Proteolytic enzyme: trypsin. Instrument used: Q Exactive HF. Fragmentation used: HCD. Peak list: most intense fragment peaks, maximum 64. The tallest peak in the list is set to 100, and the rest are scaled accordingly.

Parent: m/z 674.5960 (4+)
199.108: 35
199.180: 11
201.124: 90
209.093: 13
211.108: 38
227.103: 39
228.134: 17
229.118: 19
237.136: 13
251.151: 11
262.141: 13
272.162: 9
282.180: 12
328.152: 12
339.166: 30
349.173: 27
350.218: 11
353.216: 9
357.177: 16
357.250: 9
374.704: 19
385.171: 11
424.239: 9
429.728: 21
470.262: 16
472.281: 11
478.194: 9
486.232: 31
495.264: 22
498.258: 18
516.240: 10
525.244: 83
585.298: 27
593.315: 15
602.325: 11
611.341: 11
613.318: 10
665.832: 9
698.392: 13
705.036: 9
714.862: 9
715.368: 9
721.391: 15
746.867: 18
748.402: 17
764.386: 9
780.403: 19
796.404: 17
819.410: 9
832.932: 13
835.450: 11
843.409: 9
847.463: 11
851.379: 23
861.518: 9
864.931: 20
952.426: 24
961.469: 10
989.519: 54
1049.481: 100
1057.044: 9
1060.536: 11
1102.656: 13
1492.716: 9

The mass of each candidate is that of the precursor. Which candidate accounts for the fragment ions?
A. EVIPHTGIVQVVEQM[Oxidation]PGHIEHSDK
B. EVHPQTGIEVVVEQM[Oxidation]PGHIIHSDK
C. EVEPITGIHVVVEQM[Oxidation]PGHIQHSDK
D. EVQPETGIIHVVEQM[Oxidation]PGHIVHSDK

Which one? D, EVQPETGIIHVVEQM[Oxidation]PGHIVHSDK. Compare the matched b and y ions: 7 for A, 4 for B, 4 for C and 18 for D.

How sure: 0.99
Peak identities: 199.108: internal-PE-CO, 201.124: a2, 209.093: internal-PE-H2O, 211.108: b2-H2O, 227.103: internal-PE, 228.134: internal-VQ, 229.118: b2, 237.136: internal-HV, 251.151: internal-IH, 262.141: y2, 272.162: internal-TGI, 328.152: internal-PET, 339.166: b3-H2O, 349.173: y3, 350.218: internal-IHV, 357.177: b3, 385.171: internal-PETG, 486.232: y4, 495.264: y9++, 498.258: internal-PETGI, 585.298: y5, 593.315: b11-H2O++, 602.325: b11++, 611.341: internal-PETGII, 698.392: y6, 705.036: y19+++, 714.862: y13-CH4SO++, 715.368: y13-CH4SO++ M+1, 746.867: y13++, 780.403: b14++, 796.404: y14++, 832.932: y15-CH4SO++, 835.450: y7, 864.931: y15++, 989.519: y9, 1057.044: y19++, 1492.716: y13